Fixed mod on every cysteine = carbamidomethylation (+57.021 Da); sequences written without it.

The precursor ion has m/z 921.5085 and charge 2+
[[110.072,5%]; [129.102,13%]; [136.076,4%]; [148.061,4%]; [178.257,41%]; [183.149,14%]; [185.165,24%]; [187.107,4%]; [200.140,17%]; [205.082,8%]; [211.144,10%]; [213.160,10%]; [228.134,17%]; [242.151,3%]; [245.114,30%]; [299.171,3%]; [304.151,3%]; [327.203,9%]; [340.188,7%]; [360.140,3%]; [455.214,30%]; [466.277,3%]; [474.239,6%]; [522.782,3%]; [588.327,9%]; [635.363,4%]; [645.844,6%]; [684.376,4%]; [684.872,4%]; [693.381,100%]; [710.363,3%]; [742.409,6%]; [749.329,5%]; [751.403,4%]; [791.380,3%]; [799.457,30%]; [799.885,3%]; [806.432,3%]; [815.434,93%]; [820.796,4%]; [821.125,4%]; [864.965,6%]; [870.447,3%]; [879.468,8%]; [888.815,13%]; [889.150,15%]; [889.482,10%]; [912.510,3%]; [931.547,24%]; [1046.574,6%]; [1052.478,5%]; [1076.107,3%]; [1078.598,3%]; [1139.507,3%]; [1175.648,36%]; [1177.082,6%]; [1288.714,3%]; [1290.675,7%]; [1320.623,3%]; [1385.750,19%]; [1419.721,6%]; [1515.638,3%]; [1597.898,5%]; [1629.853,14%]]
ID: IVPIEDPAKHRILDPE
Match confidence: very high
Mods: none
Monoisotopic mass: 1841.0047 Da
Share of listed intensity explained: 52%
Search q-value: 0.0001
Protein match: pre-rRNA 2'-O-ribose RNA methyltransferase FTSJ3 (FTSJ3, Q8IY81)
Protein positions: 651-666
Species: Homo sapiens
Order not shown by the fragments: P3-I4, A8-K9, R11-L13
Marked peaks:
[[110.072,5%] = immonium H; [129.102,13%] = none; [136.076,4%] = none; [148.061,4%] = y1; [178.257,41%] = none; [183.149,14%] = int PI-CO; [185.165,24%] = a2; [187.107,4%] = none; [200.140,17%] = int AK; [205.082,8%] = none; [211.144,10%] = int PI; [213.160,10%] = b2; [228.134,17%] = none; [242.151,3%] = none; [245.114,30%] = y2; [299.171,3%] = none; [304.151,3%] = none; [327.203,9%] = none; [340.188,7%] = int PIE; [360.140,3%] = y3; [455.214,30%] = y4-H2O; [466.277,3%] = none; [474.239,6%] = none; [522.782,3%] = none; [588.327,9%] = y10++; [635.363,4%] = none; [645.844,6%] = y11++; [684.376,4%] = none; [684.872,4%] = none; [693.381,100%] = none; [710.363,3%] = y12++; [742.409,6%] = y6; [749.329,5%] = none; [751.403,4%] = none; [791.380,3%] = none; [799.457,30%] = b14++; [799.885,3%] = none; [806.432,3%] = y14-H2O++; [815.434,93%] = y14++; [820.796,4%] = none; [821.125,4%] = none; [864.965,6%] = y15++; [870.447,3%] = none; [879.468,8%] = y7; [888.815,13%] = none; [889.150,15%] = none; [889.482,10%] = none; [912.510,3%] = precursor-H2O++; [931.547,24%] = none; [1046.574,6%] = none; [1052.478,5%] = none; [1076.107,3%] = none; [1078.598,3%] = y9; [1139.507,3%] = none; [1175.648,36%] = y10; [1177.082,6%] = none; [1288.714,3%] = none; [1290.675,7%] = y11; [1320.623,3%] = none; [1385.750,19%] = none; [1419.721,6%] = y12; [1515.638,3%] = none; [1597.898,5%] = b14; [1629.853,14%] = y14]

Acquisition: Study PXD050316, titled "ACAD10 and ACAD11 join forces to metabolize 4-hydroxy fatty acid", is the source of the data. The sample originates from Homo sapiens. The sample: material: cell lysate affinity pull-down; extract: anti-HA pull-down. Proteolytic enzyme: Glu-C. The peptide ions were fragmented by HCD; the mass spectrometer was Orbitrap Fusion Lumos.